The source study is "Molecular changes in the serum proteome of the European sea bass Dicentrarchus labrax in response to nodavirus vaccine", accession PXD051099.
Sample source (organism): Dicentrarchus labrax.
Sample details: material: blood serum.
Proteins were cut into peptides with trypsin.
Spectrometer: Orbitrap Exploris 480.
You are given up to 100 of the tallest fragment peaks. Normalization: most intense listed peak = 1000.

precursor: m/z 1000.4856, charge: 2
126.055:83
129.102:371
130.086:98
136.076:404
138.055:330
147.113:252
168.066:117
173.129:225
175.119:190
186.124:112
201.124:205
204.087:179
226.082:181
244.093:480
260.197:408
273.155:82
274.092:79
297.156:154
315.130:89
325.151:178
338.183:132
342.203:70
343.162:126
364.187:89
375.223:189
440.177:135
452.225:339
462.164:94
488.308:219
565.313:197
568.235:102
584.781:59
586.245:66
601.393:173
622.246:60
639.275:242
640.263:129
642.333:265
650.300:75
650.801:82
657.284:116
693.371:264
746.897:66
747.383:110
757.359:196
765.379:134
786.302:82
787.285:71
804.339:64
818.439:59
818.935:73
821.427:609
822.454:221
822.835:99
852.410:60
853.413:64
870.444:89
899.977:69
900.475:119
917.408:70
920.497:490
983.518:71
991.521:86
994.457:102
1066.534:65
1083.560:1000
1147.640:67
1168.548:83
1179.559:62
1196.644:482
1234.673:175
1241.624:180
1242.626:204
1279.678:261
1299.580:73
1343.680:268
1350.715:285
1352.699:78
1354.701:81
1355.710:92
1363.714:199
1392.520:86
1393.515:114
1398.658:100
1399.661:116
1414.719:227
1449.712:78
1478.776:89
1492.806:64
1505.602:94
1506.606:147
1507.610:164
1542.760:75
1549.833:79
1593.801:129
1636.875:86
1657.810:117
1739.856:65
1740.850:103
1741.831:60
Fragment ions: y1 +R (175.119), y2 +Y (338.183), y3 +N (452.225), y4 +I (565.313), y5 +Q (693.371), y6 +Q (821.427), y7 +V (920.497), y8 +Y (1083.560), y9 +I (1196.644), y10 +M(+15.99) (1343.680), y11 +A (1414.719), y13 +DQ (1657.810), b2 +EN (244.093), b3 +V (343.162), b5 +DQ (586.245), b6 +A (657.284), b8 +M(+15.99)I (917.408), y8-NH3 (1066.534), y10-CH4SO (1279.678), y11-CH4SO (1350.715), y12-CH4SO (1478.776), y13-CH4SO (1593.801), y14-NH3 (1739.856), b2-H2O (226.082), b3-H2O (325.151), b4-H2O (440.177), b5-H2O (568.235), b6-H2O (639.275), b6-NH3 (640.263), b7-H2O (786.302), int(DQA) (315.130), int(DQAM(+15.99)) (462.164), immonium Y (136.076), y14-NH3 M+1 (1740.850)
Peptide: ENVDQAM(+15.99)IYVQQINYR
Reliability: 99%
Modified residues: oxidation on M7
Molecular formula: C86H134N24O29S
Intensity explained: 49%
Cleavages seen: 13 of 15
Measured neutral mass: 1998.957 Da
Residues the ladder does not order: E1-N2, D4-Q5